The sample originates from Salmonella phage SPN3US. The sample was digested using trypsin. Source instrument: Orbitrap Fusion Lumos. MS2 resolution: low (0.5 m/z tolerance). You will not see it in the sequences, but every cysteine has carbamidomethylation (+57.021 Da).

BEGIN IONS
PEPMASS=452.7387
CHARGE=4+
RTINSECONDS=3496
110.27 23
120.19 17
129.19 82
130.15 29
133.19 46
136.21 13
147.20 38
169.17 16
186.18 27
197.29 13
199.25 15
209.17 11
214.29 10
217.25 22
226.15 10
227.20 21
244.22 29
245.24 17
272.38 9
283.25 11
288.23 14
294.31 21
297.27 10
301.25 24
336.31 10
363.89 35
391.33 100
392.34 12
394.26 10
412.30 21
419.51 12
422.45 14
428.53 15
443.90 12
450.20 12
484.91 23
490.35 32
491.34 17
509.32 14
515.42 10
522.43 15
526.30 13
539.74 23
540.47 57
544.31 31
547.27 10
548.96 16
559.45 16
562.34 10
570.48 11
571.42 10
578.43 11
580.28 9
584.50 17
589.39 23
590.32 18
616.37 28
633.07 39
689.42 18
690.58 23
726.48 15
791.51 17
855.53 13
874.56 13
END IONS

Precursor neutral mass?
The m/z less the proton mass (1.00728), all multiplied by 4, is 1806.926 Da.

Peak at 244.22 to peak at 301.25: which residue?
The gap comes to 57.03. The residue that fits is glycine (G), residue mass 57.02.

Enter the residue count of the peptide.
It has 16 residues.

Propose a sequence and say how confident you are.
DQGKDPAQLEHVVPFK
Chance of being right: 99%
Next best: none in contention

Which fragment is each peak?
110.27 (imm. H), 120.19 (imm. F), 129.19 (y1-18), 147.20 (y1), 226.15 (b2-18), 244.22 (b2), 294.31 (y2), 301.25 (b3), 363.89 (y6^2), 391.33 (y3), 392.34 (y3 isotope), 484.91 (y8^2), 490.35 (y4), 526.30 (b5-18), 544.31 (b5), 548.96 (y9^2), 584.50 (y10^2), 589.39 (y5), 633.07 (y11^2), 690.58 (y12^2), 726.48 (y6), 855.53 (y7)

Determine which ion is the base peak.
The peak at m/z 391.33 comes from y3, that is, the last 3 residues (PFK), charge 1+.

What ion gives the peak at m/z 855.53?
m/z 855.53 is assigned as y7, that is, the last 7 residues (EHVVPFK), charge 1+.

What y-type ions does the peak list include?
y1, y2, y3, y4, y5, y6, y7, y8, y9, y10, y11 and y12.

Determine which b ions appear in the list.
b2, b3 and b5.